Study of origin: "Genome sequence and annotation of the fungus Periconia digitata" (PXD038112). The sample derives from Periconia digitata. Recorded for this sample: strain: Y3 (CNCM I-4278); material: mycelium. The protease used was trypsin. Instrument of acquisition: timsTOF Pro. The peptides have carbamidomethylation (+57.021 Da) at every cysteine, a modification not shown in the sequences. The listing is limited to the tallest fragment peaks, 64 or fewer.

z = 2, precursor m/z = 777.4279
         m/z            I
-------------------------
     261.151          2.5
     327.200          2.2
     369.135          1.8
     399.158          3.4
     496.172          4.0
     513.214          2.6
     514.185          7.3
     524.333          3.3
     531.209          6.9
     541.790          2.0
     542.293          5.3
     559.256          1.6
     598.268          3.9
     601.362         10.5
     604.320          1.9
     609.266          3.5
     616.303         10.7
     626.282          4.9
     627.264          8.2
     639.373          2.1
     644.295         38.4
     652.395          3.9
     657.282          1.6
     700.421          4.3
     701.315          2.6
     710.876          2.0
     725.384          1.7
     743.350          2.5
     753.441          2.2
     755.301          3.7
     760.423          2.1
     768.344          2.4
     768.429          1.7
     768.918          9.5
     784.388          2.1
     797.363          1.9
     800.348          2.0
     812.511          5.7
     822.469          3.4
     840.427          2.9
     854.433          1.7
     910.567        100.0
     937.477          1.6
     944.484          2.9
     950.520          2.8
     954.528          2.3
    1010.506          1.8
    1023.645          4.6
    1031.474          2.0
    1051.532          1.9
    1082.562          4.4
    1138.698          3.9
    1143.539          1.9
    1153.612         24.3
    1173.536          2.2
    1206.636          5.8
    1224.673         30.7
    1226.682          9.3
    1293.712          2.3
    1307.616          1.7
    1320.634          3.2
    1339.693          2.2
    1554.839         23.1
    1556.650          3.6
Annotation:
mz,ion
261.151,y3 +GGK
601.362,y7
700.421,y8 +V
910.567,y10 +PI
1023.645,y11 +I
531.209,b7
644.295,b8 +I
854.433,b10 +PI
1010.506,b12 +VG
1293.712,b15 +GLL
639.373,y14-H2O^2+
399.158,b6-H2O
514.185,b7-NH3
626.282,b8-H2O
627.264,b8-NH3
616.303,a8
768.429,p-H2O^2+
768.918,p-NH3^2+
327.200,internal IVGG
Peptide: SGGGASNIPIVGGLLGGK [good]
Chemical formula: C67H116N20O22; Monoisotopic mass: 1552.8573 Da; Mass error: -10.3 ppm; Matched intensity: 52%; Protein match: DUF6987 domain-containing protein (PDIGIT_LOCUS2175, A0A9W4U4K5); Location: 1651-1668; Order not shown by the fragments: S1-N7, P9-I10, G13-L15, G16-K18